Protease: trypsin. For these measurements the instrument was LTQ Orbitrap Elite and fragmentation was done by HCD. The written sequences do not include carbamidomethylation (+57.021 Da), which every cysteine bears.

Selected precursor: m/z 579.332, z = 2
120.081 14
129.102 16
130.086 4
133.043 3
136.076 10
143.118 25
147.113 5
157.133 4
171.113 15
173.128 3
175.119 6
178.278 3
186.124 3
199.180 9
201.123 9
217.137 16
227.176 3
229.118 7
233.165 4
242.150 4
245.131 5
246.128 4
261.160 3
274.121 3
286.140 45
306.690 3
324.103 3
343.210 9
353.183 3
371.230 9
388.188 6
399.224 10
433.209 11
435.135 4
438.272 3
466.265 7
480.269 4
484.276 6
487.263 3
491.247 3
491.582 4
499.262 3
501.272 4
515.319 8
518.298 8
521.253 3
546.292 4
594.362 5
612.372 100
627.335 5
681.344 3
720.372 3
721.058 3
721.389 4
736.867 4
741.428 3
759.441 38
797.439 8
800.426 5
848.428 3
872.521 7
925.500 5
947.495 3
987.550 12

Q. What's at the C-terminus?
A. It is lysine (K).

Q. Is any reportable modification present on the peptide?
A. No modifications to list.

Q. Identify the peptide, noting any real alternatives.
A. GLDLFPPSAIK, probability 99%

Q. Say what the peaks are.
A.
y6	612.37
b3	286.14
y7	759.44
a2	143.12
y1-H2O	129.10
b2	171.11
F immonium	120.08
y9	987.55
b4	399.22
a4	371.23
internal LD-CO	201.12
y5	515.32
a5	518.30
internal LD	229.12
internal PPSAI	466.27
y8	872.52
y1	147.11
y6-H2O	594.36
internal FP	245.13
internal LF-CO	233.17
b5	546.29
y1-NH3	130.09
internal PPSA	353.18
internal LF	261.16
y7-H2O	741.43
y6++	306.69